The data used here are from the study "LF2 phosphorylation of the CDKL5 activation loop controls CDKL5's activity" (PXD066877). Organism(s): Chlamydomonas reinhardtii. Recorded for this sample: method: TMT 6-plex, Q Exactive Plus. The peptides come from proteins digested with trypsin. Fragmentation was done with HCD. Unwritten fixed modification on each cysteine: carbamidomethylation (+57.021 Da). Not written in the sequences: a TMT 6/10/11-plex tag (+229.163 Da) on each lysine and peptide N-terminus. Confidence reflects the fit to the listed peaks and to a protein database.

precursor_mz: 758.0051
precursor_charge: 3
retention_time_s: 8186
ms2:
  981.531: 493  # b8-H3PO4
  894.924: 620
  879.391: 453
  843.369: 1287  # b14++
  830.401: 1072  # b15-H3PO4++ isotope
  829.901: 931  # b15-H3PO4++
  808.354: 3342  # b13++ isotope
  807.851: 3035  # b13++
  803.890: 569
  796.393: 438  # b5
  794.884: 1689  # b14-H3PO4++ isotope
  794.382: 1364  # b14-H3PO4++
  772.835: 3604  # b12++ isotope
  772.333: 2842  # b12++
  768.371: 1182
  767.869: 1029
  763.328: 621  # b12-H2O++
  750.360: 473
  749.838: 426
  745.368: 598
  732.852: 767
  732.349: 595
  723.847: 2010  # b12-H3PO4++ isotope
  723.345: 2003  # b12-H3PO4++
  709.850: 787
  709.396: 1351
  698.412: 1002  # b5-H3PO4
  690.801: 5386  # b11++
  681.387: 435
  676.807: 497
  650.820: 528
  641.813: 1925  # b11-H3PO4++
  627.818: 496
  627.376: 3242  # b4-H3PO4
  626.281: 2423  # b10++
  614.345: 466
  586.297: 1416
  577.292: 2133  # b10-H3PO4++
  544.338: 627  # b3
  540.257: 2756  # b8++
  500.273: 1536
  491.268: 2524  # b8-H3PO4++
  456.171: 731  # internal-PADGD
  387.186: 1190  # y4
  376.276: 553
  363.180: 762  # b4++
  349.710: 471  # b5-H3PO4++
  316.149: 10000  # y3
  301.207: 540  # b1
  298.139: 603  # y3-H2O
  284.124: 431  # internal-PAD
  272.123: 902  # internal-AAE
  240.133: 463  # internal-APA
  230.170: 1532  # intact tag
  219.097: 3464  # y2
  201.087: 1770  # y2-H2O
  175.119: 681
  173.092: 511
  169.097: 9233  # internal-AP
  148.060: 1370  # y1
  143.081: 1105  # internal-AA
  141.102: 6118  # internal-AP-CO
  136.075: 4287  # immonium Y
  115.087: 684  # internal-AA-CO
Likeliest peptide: ASRT(ph)APADGDEYAAAEAPAE
Assignment confidence: moderate, 80%
Other contenders: AS(ph)RTAPADGDEYAAAEAPAE (very low, 15%)
Observed mass: 2270.993 Da